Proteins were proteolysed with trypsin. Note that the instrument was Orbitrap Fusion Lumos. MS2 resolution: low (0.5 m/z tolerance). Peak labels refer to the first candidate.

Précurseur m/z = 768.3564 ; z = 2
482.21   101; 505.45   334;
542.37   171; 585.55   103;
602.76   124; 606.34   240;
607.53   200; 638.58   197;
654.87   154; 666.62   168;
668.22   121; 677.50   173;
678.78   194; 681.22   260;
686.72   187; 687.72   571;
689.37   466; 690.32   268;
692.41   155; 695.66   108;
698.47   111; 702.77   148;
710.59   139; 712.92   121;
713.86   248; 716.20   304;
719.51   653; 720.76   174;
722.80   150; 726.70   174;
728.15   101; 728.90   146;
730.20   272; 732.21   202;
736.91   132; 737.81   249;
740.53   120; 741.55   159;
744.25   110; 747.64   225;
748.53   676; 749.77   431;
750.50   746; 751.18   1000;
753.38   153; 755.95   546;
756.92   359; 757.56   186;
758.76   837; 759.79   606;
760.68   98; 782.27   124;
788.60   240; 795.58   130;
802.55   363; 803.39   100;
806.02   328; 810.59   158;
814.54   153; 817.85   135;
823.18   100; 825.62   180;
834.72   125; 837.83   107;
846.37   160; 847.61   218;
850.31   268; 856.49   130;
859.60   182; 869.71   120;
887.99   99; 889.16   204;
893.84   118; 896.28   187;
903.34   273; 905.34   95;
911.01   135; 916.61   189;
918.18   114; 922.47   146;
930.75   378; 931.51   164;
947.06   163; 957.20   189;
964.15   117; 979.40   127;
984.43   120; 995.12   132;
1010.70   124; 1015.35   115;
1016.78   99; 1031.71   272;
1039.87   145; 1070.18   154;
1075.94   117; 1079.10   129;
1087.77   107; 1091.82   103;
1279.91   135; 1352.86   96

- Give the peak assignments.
  505.45 [y4] | 542.37 [b5] | 606.34 [y5] | 677.50 [y6] | 689.37 [b6] | 690.32 [b6 M+1] | 748.53 [y7] | 788.60 [b7] | 847.61 [y8] | 859.60 [b8] | 930.75 [b9] | 1031.71 [b10]

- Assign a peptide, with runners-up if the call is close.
  - [Gln->pyro-Glu]-QSVEDFVAATWDGK [0.90]